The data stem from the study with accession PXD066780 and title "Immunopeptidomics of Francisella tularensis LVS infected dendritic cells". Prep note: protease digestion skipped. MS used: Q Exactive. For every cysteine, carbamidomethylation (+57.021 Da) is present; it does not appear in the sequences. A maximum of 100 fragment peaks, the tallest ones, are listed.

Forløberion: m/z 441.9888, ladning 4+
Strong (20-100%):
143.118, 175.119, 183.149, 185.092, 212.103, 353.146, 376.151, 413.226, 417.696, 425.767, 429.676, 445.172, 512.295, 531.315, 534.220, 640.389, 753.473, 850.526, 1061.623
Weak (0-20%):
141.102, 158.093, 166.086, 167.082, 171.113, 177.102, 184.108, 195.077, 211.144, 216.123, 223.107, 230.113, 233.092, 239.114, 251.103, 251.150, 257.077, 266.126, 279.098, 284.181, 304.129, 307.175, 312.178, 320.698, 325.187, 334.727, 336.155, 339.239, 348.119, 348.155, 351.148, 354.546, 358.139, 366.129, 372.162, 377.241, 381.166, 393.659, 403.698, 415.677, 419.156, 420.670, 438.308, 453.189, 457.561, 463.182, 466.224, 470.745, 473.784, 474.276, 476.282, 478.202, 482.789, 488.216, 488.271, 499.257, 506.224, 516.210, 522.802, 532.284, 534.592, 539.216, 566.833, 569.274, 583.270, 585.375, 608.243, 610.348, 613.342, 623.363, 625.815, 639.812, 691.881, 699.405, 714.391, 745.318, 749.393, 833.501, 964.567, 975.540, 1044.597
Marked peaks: 175.119 -> y1 +R | 312.178 -> y2 +H | 413.226 -> y3 +T | 512.295 -> y4 +V | 640.389 -> y5 +K | 320.698 -> y5²⁺ | 753.473 -> y6 +I | 377.241 -> y6²⁺ | 850.526 -> y7 +P | 425.767 -> y7²⁺ | 284.181 -> y7³⁺ | 964.567 -> y8 +N | 482.789 -> y8²⁺ | 1061.623 -> y9 +P | 531.315 -> y9²⁺ | 354.546 -> y9³⁺ | 566.833 -> y10²⁺ +A | 610.348 -> y11²⁺ +S | 691.881 -> y12²⁺ +Y | 749.393 -> y13²⁺ +D | 532.284 -> y14³⁺ +P | 171.113 -> b2 +GL | 158.093 -> y1-NH3 | 623.363 -> y5-NH3 | 833.501 -> y7-NH3 | 473.784 -> y8-H2O²⁺ | 474.276 -> y8-NH3²⁺ | 1044.597 -> y9-NH3 | 522.802 -> y9-NH3²⁺ | 143.118 -> a2 | 183.149 -> int(LP-CO) | 184.108 -> int(PN-CO) | 211.144 -> int(LP) | 212.103 -> int(PN) | 223.107 -> int(YS-CO) | 233.092 -> int(YS-H2O) | 239.114 -> int(TH) | 251.103 -> int(YS) | 279.098 -> int(DY) | 325.187 -> int(NPI) | 339.239 -> int(PIK) | 348.119 -> int(DYS-H2O) | 366.129 -> int(DYS) | 376.151 -> int(PDY) | 438.308 -> int(PIKV) | 463.182 -> int(PDYS) | 534.220 -> int(PDYSA)
Suggested sequence: GLPDYSAPNPIKVTHR (confident)
PTMs: none
Chemical formula: C79H125N23O23
Calculated mass: 1763.9319 Da
Matched intensity: 67%
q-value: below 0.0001
Source protein: Extracellular sulfatase Sulf-2 (Sulf2, Q8CFG0)
Protein positions: 592-607
Precursor neutral mass: 1763.926 Da
Residues the ladder does not order: G1-L2